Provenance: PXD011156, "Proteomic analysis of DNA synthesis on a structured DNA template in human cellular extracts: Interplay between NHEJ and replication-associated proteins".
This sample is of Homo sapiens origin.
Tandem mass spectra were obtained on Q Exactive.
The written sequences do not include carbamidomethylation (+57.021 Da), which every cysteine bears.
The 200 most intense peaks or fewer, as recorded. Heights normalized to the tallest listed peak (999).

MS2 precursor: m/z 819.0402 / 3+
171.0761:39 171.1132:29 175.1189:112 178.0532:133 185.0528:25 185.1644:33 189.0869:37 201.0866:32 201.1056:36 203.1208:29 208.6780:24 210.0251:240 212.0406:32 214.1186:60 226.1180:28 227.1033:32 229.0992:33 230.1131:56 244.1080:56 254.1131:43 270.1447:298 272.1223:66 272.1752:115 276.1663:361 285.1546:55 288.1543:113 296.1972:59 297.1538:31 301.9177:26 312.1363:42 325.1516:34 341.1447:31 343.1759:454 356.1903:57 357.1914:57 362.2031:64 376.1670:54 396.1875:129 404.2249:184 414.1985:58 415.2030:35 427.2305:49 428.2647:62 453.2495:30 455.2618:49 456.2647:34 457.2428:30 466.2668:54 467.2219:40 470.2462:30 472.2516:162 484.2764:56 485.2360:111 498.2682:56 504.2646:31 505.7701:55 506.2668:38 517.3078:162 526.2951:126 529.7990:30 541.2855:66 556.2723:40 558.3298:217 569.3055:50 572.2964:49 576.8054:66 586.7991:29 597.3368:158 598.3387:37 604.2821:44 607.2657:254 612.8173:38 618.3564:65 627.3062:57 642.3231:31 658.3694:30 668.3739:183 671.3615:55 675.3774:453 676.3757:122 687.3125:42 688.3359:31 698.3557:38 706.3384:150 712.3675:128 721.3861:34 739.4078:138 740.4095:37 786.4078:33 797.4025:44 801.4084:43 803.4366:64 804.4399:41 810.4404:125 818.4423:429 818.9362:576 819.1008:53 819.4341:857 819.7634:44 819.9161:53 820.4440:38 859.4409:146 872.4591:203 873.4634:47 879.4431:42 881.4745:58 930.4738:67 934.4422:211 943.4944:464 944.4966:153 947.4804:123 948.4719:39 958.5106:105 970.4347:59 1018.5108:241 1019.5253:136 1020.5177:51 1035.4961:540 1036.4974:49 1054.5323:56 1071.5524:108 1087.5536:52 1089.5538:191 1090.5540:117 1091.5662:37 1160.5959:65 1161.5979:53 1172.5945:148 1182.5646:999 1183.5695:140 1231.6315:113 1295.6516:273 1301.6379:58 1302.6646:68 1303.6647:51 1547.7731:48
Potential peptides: {"STVLT[Phospho]PMFVETQAS[Phospho]QGTLQTR": 0.98}
Chemical formula: C98H165N27O40P2S
Error: +3.4 ppm
Protein match: DNA-dependent protein kinase catalytic subunit (PRKDC, P78527)
Protein's organism: Homo sapiens
Neutral mass: 2454.099 Da
Stretches of unproven order: S1-T2, L4-A13
Ions assigned: 175.1189 y1 | 276.1663 y2 | 404.2249 y3 | 517.3078 y4 | 618.3564 y5 | 675.3774 y6 | 803.4366 y7 | 970.4347 y8 | 189.0869 b2 | 288.1543 b3 | 872.4591 y8-H3PO4 | 943.4944 y9-H3PO4 | 472.2516 y9-H3PO4++ | 1071.5524 y10-H3PO4 | 1172.5945 y11-H3PO4 | 586.7991 y11-H3PO4++ | 1301.6379 y12-H3PO4 | 1547.7731 y14-H3PO4 | 1035.4961 y18-H3PO4++ | 171.0761 b2-H2O | 270.1447 b3-H2O | 484.2764 b5-H3PO4 | 712.3675 b7-H3PO4 | 859.4409 b8-H3PO4 | 958.5106 b9-H3PO4 | 1087.5536 b10-H3PO4 | 376.1670 PMF internal | 604.2821 PMFVE internal | 676.3757 y6 iso1 | 804.4399 y7 iso1 | 873.4634 y8-H3PO4 iso1 | 944.4966 y9-H3PO4 iso1